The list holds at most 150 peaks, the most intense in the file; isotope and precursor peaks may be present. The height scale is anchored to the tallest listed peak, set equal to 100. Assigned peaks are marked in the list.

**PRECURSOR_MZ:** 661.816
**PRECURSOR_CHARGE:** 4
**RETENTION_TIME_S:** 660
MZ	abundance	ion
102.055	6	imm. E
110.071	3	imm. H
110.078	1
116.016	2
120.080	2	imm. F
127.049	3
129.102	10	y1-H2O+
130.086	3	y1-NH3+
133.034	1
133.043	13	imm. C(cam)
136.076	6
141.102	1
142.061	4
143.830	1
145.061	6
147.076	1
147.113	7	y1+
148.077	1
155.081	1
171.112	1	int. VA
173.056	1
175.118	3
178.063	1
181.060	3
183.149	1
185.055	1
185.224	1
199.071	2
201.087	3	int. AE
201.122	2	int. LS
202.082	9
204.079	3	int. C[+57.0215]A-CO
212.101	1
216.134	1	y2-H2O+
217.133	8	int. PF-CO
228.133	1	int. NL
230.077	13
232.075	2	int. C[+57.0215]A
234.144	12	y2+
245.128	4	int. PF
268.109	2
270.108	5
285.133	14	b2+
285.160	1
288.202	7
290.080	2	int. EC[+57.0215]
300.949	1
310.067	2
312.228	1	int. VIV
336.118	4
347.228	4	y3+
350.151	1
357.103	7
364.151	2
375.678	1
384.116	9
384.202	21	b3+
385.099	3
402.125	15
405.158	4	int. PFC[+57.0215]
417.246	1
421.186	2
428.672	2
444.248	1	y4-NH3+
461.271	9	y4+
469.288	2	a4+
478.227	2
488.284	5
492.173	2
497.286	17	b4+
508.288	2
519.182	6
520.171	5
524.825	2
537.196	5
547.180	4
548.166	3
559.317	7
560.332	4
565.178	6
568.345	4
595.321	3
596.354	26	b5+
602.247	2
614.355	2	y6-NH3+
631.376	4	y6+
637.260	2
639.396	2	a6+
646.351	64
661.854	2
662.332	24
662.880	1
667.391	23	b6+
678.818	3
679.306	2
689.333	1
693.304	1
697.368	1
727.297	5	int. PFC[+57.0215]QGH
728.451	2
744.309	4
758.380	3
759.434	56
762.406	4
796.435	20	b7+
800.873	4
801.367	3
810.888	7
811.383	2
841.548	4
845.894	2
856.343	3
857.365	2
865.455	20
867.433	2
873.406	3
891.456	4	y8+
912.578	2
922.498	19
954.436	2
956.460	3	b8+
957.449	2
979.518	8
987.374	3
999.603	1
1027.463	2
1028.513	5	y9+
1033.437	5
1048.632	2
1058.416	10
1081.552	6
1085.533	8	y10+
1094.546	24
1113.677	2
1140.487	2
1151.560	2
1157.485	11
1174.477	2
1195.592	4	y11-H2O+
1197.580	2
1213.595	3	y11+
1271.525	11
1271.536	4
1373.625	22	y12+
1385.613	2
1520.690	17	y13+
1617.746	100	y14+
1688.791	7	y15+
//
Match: FHVIVAEC[+57.0215]APFC[+57.0215]QGHEMAVNLSK [confident]
Modified residues: carbamidomethylation on C8 and carbamidomethylation on C12; Elemental formula: C116H178N32O33S3; Share of listed intensity explained: 43%; Bond coverage: 19 of 22; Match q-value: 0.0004; Precursor neutral mass: 2643.235 Da; Stretches of unproven order: F1-H2, E16-M17, A18-V19

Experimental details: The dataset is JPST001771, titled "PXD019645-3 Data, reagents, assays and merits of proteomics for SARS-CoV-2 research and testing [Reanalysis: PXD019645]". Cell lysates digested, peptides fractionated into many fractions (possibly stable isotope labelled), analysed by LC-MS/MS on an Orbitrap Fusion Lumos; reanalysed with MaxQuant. Conditions of this sample: material: cells. Proteolysis was carried out with trypsin. Recorded on Orbitrap Fusion Lumos.